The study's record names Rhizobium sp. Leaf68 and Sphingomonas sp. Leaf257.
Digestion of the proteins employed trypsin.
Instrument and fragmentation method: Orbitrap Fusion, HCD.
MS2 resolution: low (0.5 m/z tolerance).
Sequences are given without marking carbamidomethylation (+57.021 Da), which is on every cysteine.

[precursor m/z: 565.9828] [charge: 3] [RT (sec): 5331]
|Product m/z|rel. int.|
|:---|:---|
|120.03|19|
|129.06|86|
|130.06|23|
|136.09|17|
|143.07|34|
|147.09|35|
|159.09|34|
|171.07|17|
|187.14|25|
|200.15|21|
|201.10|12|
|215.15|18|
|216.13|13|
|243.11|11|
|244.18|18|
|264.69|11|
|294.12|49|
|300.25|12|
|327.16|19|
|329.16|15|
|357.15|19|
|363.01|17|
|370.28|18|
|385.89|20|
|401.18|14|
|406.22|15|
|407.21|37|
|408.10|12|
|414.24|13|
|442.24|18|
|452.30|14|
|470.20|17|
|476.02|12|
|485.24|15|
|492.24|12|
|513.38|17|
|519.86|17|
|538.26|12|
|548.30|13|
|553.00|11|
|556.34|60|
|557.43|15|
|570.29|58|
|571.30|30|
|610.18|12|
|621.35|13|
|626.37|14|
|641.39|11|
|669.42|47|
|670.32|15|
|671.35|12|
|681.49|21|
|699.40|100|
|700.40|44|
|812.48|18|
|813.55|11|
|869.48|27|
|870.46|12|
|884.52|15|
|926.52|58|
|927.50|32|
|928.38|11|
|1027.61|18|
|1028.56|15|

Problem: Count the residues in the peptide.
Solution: 16 residues long.

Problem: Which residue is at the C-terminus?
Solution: K, lysine.

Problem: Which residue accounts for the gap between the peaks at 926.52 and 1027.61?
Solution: That is a gap of 101.09, so it matches threonine (T) (residue mass 101.05).

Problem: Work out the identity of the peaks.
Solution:
m/z 147.09: y1
m/z 294.12: y2
m/z 407.21: y3
m/z 570.29: y4
m/z 699.40: y5
m/z 812.48: y6
m/z 869.48: y7
m/z 926.52: y8
m/z 1027.61: y9
m/z 200.15: b2
m/z 370.28: b4
m/z 556.34: b6
m/z 669.42: b7
m/z 385.89: b8++
m/z 414.24: b9++
m/z 884.52: b10
m/z 129.06: y1-H2O
m/z 538.26: b6-H2O
m/z 243.11: a3
m/z 641.39: a7
m/z 120.03: immonium F
m/z 136.09: immonium Y
m/z 408.10: y3 isotope
m/z 557.43: b6 isotope
m/z 670.32: b7 isotope
m/z 700.40: y5 isotope
m/z 813.55: y6 isotope
m/z 870.46: y7 isotope
m/z 927.50: y8 isotope

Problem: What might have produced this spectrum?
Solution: {"AKAVGELTGGIEYLFK": "99%"}